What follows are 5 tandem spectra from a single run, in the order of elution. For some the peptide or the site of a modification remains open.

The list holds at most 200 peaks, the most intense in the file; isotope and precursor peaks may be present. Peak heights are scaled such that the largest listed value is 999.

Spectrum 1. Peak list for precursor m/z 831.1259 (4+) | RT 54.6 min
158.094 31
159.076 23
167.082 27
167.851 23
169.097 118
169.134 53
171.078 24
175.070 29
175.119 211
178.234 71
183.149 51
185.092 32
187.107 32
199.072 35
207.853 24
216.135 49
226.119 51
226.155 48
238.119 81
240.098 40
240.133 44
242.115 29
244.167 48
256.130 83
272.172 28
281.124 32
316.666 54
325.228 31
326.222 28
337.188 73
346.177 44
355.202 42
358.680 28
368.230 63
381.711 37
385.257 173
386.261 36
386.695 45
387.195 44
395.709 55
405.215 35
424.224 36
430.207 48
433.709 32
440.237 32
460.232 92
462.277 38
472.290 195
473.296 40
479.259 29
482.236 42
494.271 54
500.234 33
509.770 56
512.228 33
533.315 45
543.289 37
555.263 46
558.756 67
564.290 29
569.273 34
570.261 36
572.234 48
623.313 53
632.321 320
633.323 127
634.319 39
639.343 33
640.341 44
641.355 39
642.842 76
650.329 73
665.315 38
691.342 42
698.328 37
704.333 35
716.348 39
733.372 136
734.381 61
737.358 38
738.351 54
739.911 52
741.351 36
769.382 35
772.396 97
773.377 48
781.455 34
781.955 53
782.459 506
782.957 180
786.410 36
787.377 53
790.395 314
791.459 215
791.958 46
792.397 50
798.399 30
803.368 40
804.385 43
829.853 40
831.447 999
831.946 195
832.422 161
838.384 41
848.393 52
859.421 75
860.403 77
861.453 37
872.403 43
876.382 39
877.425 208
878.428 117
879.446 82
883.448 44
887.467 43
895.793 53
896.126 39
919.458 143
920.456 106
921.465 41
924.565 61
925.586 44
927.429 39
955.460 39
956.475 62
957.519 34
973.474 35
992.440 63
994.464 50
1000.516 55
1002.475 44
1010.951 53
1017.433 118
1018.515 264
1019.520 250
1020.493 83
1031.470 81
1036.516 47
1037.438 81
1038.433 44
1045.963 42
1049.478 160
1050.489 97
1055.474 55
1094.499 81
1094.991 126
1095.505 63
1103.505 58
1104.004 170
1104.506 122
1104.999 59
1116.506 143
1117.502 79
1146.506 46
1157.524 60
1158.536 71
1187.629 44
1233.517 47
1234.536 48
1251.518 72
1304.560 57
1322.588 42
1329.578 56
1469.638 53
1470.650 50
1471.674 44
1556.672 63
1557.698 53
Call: SKKYS[Phospho]DVEVPASVTGHSFASDGDSGTC[Carbamidomethyl]SPLR, 0.90; S[Phospho]KKYSDVEVPASVTGHSFASDGDSGTC[Carbamidomethyl]SPLR, 0.10
Too few site-determining ions to place the modification firmly.
Error: +2.7 ppm | Cleavages seen: 16 of 30 | Source protein: Alpha-adducin (Add1, Q9QYC0)
Identified fragments, assuming the first: 632.32 is y5; 790.40 is y7; 1018.52 is b9-H3PO4; 1019.52 is b9-H3PO4+i; 175.12 is y1; 877.43 is y8; 472.29 is y4; 385.26 is y3; 1049.48 is y10; 919.46 is b8-H3PO4; 1116.51 is b9; 733.37 is y6; 633.32 is y5+i; 1094.99 is y22-NH3^2; 169.10 is internal-PA; 1017.43 is b8; 878.43 is y8+i; 920.46 is b8-H3PO4+i; 1050.49 is y10+i; 460.23 is b8-H3PO4^2; 256.13 is internal-PAS; 238.12 is internal-PAS-H2O; 1094.50 is y22-H2O^2; 1031.47 is y10-H2O; 1117.50 is b9+i; 860.40 is y8-NH3; 859.42 is y8-H2O; 1251.52 is y12; 558.76 is b9^2; 368.23 is y3-NH3; 1556.67 is y15; 992.44 is y9; 734.38 is y6+i; 1103.51 is y22^2; 1304.56 is y13-H2O; 509.77 is b9-H3PO4^2; 395.71 is b7-H3PO4^2; 316.67 is y5^2; 1469.64 is y14; 1010.95 is y20-NH3^2; 1470.65 is y14+i; 216.14 is b2; 773.38 is y7-NH3; 430.21 is y8-H2O^2; 1233.52 is y12-H2O; 1146.51 is y11-H2O; 386.70 is y7-H2O^2; 346.18 is b6-H3PO4^2; 387.20 is y7-H2O^2+i; 1322.59 is y13; 691.34 is b6-H3PO4; 1045.96 is y21-H2O^2; 355.20 is internal-VPAS; 921.47 is b8-H3PO4+2i; 473.30 is y4+i; 716.35 is y6-NH3; 386.26 is y3+i; 185.09 is internal-SP; 187.11 is internal-SV; 158.09 is y1-NH3; 326.22 is b3-H2O; 358.68 is y6-NH3^2; 167.08 is internal-SP-H2O; 159.08 is internal-AS

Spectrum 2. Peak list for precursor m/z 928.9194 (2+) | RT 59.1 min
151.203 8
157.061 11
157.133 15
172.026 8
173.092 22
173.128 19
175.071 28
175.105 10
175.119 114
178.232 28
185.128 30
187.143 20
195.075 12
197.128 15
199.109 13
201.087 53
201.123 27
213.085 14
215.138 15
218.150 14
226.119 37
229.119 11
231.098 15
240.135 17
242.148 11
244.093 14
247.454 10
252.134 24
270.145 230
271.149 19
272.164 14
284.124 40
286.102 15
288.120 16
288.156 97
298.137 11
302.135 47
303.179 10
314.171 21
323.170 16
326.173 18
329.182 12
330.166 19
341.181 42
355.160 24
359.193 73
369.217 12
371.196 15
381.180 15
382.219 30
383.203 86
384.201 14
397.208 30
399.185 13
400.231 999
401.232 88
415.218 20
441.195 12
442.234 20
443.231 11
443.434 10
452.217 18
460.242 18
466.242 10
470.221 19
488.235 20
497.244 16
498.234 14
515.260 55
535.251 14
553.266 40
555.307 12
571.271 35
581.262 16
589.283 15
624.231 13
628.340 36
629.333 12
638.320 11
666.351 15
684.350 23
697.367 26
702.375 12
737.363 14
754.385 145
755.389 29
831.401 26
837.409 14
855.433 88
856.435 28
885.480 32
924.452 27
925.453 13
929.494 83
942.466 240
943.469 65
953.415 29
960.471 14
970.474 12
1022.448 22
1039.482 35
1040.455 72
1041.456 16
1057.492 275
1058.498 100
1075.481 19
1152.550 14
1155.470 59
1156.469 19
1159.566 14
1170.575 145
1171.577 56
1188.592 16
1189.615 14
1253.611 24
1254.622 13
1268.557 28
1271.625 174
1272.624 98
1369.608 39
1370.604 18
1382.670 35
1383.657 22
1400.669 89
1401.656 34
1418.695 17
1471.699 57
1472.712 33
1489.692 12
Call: SSLAETLDSTGS[Phospho]LDPQR, 0.98
Error: +2.2 ppm | Cleavages seen: 13 of 16 | Source protein: Solute carrier family 23 member 2 (Slc23a2, Q9EPR4)
Identified fragments: 400.23 is y3; 1057.49 is y10-H3PO4; 942.47 is y9-H3PO4; 270.15 is b3-H2O; 1271.63 is y12-H3PO4; 1170.58 is y11-H3PO4; 754.39 is y7-H3PO4; 175.12 is y1; 1058.50 is y10-H3PO4+i; 1272.62 is y12-H3PO4+i; 288.16 is b3; 1400.67 is y13-H3PO4; 401.23 is y3+i; 855.43 is y8-H3PO4; 383.20 is y3-NH3; 359.19 is b4; 1040.46 is y9; 943.47 is y9-H3PO4+i; 1155.47 is y10; 1471.70 is y14-H3PO4; 1171.58 is y11-H3PO4+i; 515.26 is y4; 201.09 is internal-AE; 302.14 is internal-AET; 341.18 is b4-H2O; 284.12 is internal-AET-H2O; 1369.61 is y12; 226.12 is internal-PQ; 628.34 is y5; 571.27 is b6-H2O; 1472.71 is y14-H3PO4+i; 382.22 is y3-H2O; 185.13 is internal-LA; 953.42 is y8; 755.39 is y7-H3PO4+i; 856.44 is y8-H3PO4+i; 175.07 is b2; 1268.56 is y11; 201.12 is internal-SL; 697.37 is y6-H3PO4; 684.35 is b7-H2O; 173.09 is internal-AE-CO; 1022.45 is y9-H2O; 314.17 is internal-LAE; 187.14 is internal-TL-CO; 488.24 is b5; 415.22 is internal-LAET; 1156.47 is y10+i; 470.22 is b5-H2O; 330.17 is internal-TLD; 173.13 is internal-SL-CO; 271.15 is b3-H2O+i; 1370.60 is y12+i; 326.17 is internal-LDP; 460.24 is a5; 497.24 is y4-H2O; 1041.46 is y9+i; 589.28 is b6; 215.14 is internal-TL; 231.10 is internal-ET; 197.13 is internal-TL-H2O; 157.13 is internal-LA-CO; 213.09 is internal-DP; 498.23 is y4-NH3; 702.38 is b7; 229.12 is internal-LD; 157.06 is b2-H2O; 303.18 is y2

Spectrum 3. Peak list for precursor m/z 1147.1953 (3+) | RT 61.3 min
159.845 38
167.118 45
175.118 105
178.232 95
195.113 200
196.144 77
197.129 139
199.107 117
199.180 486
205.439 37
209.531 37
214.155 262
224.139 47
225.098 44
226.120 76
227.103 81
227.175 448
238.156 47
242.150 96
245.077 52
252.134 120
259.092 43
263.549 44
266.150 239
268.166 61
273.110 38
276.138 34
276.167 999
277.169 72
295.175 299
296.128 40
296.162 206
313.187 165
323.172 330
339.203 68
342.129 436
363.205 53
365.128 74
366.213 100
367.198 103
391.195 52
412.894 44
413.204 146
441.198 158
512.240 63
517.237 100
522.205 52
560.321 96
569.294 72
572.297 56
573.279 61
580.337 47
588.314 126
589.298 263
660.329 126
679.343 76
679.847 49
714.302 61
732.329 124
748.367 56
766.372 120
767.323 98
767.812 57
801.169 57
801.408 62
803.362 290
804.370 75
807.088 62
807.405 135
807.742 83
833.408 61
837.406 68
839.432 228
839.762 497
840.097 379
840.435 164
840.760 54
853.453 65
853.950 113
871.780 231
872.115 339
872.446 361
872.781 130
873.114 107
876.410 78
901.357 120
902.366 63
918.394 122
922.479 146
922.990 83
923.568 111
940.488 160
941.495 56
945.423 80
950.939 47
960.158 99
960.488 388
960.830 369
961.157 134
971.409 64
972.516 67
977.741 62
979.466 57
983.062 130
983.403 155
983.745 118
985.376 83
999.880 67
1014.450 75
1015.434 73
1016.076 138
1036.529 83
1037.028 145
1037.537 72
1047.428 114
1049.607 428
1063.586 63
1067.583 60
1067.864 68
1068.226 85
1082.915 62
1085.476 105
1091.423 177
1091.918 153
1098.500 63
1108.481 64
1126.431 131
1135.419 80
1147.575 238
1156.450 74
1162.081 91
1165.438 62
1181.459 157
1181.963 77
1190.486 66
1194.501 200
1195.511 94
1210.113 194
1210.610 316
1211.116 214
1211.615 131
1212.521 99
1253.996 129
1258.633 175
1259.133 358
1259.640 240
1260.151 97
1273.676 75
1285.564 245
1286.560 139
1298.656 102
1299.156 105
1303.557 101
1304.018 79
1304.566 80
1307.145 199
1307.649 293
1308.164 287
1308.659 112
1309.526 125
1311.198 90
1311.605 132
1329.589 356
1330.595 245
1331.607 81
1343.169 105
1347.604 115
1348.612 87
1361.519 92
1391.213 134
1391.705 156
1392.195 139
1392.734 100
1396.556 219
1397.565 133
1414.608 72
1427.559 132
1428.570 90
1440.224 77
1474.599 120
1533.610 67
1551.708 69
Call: QLAALTLEDEEEVKKEADPGETS[Phospho]SEAPSETR, 0.60; QLAALT[Phospho]LEDEEEVKKEADPGETSSEAPSETR, 0.15; QLAALTLEDEEEVKKEADPGET[Phospho]SSEAPSETR, 0.10
Too few site-determining ions to place the modification firmly.
Identified fragments, assuming the first: 276.17 is y2; 1329.59 is y13-H3PO4; 295.18 is b3-H2O; 589.30 is y5; 214.16 is a2; 1330.60 is y13-H3PO4+i; 296.16 is b3-NH3; 313.19 is b3; 940.49 is b17-H2O^2; 1427.56 is y13; 1126.43 is y10-H2O; 660.33 is y6; 175.12 is y1; 367.20 is b4-NH3; 366.21 is b4-H2O; 242.15 is b2; 1428.57 is y13+i; 1331.61 is y13-H3PO4+2i; 945.42 is y9-H3PO4; 876.41 is y8; 277.17 is y2+i; 714.30 is y13^2; 522.21 is y9^2; 224.14 is b2-H2O; 950.94 is y18-H3PO4^2; 580.34 is b6-H2O

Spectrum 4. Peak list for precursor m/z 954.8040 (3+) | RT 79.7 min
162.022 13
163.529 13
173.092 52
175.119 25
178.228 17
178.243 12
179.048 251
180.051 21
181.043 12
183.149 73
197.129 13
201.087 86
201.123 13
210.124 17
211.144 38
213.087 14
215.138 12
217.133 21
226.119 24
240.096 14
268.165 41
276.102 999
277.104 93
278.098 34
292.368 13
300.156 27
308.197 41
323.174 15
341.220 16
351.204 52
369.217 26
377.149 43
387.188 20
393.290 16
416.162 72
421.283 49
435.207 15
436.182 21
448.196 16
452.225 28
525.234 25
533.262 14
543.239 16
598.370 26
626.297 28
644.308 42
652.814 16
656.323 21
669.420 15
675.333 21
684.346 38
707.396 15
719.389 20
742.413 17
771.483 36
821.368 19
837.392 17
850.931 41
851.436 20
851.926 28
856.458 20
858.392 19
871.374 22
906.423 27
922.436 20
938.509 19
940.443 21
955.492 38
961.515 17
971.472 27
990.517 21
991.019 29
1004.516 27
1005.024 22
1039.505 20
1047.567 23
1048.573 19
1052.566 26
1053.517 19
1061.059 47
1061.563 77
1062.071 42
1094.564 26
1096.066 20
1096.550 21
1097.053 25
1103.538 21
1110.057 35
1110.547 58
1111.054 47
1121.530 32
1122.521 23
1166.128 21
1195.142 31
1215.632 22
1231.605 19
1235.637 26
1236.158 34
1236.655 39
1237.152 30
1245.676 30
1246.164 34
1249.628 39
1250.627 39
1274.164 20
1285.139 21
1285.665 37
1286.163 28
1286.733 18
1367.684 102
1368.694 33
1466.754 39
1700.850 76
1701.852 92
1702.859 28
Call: AEVSSSIYFHKPRES[Phospho]PPLLPLGTPC[Carbamidomethyl], 0.99
Error: +2.7 ppm | Cleavages seen: 11 of 24 | Source protein: G-protein coupled receptor 37-like 1 (Gpr37l1, Q99JG2)
Identified fragments: 276.10 is y2; 179.05 is y1; 277.10 is y2+i; 1701.85 is b15-H3PO4+i; 201.09 is b2; 1061.56 is b19-H3PO4^2+i; 1700.85 is b15-H3PO4; 183.15 is internal-PL-CO; 416.16 is y4-H2O; 173.09 is a2; 421.28 is internal-PPLL; 1061.06 is b19-H3PO4^2; 377.15 is y3; 1062.07 is b19-H3PO4^2+2i; 644.31 is y6; 850.93 is b15-H3PO4^2; 268.17 is internal-PLG; 308.20 is internal-PPL; 1249.63 is b11; 1250.63 is b11+i; 211.14 is internal-PL; 1110.06 is b19^2; 1121.53 is b10; 1702.86 is b15-H3PO4+2i; 626.30 is y6-H2O; 300.16 is b3; 1004.52 is b18-H3PO4^2; 1005.02 is b18-H3PO4^2+i; 180.05 is y1+i; 1166.13 is b21-H3PO4^2; 656.32 is b7-H2O; 1285.14 is b23-H2O^2; 387.19 is b4; 851.44 is b15-H3PO4^2+i; 1231.61 is b11-H2O; 1053.52 is b18^2; 837.39 is b8; 543.24 is b6-H2O; 448.20 is internal-YFH; 201.12 is internal-SI

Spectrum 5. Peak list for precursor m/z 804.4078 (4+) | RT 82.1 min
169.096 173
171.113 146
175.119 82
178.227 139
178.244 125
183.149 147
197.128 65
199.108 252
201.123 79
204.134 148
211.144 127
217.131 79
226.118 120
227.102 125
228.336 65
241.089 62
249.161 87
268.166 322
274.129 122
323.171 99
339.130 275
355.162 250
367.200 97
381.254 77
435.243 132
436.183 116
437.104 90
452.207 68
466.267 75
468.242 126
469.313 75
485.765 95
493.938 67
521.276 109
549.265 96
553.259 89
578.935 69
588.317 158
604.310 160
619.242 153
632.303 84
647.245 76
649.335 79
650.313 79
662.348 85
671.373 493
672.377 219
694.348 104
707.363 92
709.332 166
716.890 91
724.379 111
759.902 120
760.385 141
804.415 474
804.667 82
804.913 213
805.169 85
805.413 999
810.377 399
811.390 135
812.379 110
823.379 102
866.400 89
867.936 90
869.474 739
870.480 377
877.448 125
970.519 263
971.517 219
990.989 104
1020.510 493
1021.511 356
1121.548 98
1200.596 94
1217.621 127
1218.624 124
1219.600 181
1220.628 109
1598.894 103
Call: GDLSQHATPLPTPAVLPGDS[Phospho]PITPTPEQIGK, 0.45; GDLSQHATPLPT[Phospho]PAVLPGDSPITPTPEQIGK, 0.45
Too few site-determining ions to place the modification firmly.
Source protein: Target of Myb1 membrane trafficking protein (Tom1, O88746)
Identified fragments, assuming the first: 869.47 is y8; 671.37 is y6; 1020.51 is b10; 810.38 is b8; 870.48 is y8+i; 1021.51 is b10+i; 268.17 is internal-PAV; 970.52 is y9; 355.16 is b7^2; 672.38 is y6+i; 971.52 is y9+i; 709.33 is b7; 204.13 is y2; 435.24 is y8^2; 468.24 is internal-PEQI; 759.90 is y15-H3PO4^2; 367.20 is internal-PTPA; 485.77 is y9^2; 1200.60 is b12-H2O; 437.10 is internal-PGDS[Phospho]; 553.26 is internal-PTPEQ; 649.34 is b13-H2O^2; 647.25 is internal-PGDS[Phospho]PI; 466.27 is internal-PTPAV

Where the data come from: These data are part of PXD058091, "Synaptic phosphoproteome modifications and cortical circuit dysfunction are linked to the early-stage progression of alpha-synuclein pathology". Organism of origin: Mus musculus. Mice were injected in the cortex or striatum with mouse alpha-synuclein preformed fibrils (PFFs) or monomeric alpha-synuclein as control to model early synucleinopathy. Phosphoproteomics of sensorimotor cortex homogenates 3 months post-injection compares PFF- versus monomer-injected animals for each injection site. Proteolysis: trypsin. Mass spectrometer: Orbitrap Fusion Lumos. Fragmentation method: HCD.